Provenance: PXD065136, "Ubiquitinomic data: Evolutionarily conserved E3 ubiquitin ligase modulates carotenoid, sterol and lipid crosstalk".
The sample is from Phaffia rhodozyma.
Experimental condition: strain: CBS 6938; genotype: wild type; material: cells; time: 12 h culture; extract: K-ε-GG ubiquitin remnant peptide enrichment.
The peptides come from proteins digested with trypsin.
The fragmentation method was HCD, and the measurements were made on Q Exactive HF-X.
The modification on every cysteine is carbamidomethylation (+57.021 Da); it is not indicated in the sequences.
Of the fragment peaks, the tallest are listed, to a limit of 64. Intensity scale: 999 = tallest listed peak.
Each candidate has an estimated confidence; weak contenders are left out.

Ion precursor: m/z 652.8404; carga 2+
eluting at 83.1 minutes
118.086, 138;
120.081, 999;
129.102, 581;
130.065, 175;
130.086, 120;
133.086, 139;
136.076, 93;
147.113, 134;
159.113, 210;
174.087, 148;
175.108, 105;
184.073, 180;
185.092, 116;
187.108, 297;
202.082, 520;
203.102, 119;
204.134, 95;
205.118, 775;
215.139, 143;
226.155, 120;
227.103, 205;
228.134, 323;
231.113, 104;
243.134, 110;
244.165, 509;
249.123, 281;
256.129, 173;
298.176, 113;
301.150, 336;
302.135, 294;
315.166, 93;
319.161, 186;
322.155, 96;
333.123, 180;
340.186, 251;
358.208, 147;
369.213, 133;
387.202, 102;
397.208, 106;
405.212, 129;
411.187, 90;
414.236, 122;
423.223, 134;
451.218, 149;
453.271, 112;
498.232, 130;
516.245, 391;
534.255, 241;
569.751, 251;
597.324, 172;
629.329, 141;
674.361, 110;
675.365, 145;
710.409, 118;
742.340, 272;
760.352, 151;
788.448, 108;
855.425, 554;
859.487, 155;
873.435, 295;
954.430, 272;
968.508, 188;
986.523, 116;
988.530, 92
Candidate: EFKEPEILNSV
Certainty: 99%
Could also be: none close
Mods: none
Chemical formula: C59H93N13O20
Calculated mass: 1303.6660 Da
Error: +0.2 ppm
Explained intensity: 59%
From protein: Small ribosomal subunit protein eS1 (RPS1, A0A0F7SNW6)
Observed mass: 1303.666 Da
Order not fixed by the main ion series: E1-K3, P5-E6
Fragment annotation: y1 at 118.086, y2 at 205.118, y3 at 319.161, b3 at 405.212, b4 at 534.255, b6 at 760.352, b7 at 873.435, b8 at 986.523, y2-H2O at 187.108, y3-H2O at 301.150, y3-NH3 at 302.135, y4-H2O at 414.236, b3-H2O at 387.202, b4-H2O at 516.245, b6-H2O at 742.340, b7-H2O at 855.425, b8-H2O at 968.508, a2 at 249.123, internal NS-CO at 174.087, internal NS-H2O at 184.073, internal NS at 202.082, internal EI-CO at 215.139, internal EP at 227.103, internal LN at 228.134, internal EI at 243.134, internal LNS at 315.166, internal PEI at 340.186, internal PEIL at 453.271, imm(F) at 120.081